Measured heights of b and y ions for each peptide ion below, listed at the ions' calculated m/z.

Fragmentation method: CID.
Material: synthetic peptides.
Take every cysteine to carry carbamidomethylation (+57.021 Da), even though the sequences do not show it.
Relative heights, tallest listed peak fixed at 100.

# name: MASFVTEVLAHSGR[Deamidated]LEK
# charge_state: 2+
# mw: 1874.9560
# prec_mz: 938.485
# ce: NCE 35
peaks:
276.155;2[y_2] 389.239;61[y_3] 437.185;5[b_4] 506.283;2[y_9++] 536.254;27[b_5] 546.325;11[y_4] 555.817;2[y_10++] 603.346;18[y_5] 620.338;1[y_11++] 637.301;6[b_6]
665.827;1[b_13++] 670.862;2[y_12++] 690.378;41[y_6] 720.396;15[y_13++] 744.369;19[b_14++] 766.344;24[b_7] 793.930;12[y_14++] 827.437;66[y_7] 837.446;31[y_15++] 865.412;21[b_8]
872.965;6[y_16++] 898.474;100[y_8] 978.496;21[b_9] 1011.558;57[y_9] 1049.534;21[b_10] 1110.627;34[y_10] 1186.593;46[b_11] 1239.669;21[y_11] 1273.625;27[b_12] 1330.646;14[b_13]
1340.717;42[y_12] 1439.785;6[y_13] 1487.731;11[b_14] 1586.854;1[y_14] 1600.815;19[b_15] 1729.858;7[b_16]

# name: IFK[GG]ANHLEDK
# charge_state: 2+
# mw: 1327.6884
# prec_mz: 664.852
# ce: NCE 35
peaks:
261.160;6[b_2] 262.140;20[y_2] 391.182;11[y_3] 503.298;52[b_3] 504.266;30[y_4] 534.285;3[b_8++] 534.775;100[y_8++] 574.335;11[b_4] 591.799;13[b_9++] 608.309;96[y_9++]
641.325;19[y_5] 688.378;4[b_5] 755.368;28[y_6] 825.437;13[b_6] 826.405;80[y_7] 938.521;15[b_7] 1067.563;39[b_8] 1068.543;48[y_8] 1182.590;21[b_9] 1215.612;1[y_9]

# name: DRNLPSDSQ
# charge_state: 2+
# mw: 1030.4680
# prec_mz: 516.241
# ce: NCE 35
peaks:
234.108;6[y_2] 272.135;1[b_2] 349.135;2[y_3] 386.178;2[b_3] 399.691;2[b_7++] 436.167;3[y_4] 443.207;5[b_8++] 458.728;3[y_8++] 499.262;100[b_4] 533.220;72[y_5]
596.315;5[b_5] 646.304;1[y_6] 683.347;7[b_6] 760.347;2[y_7] 798.374;19[b_7] 885.406;21[b_8]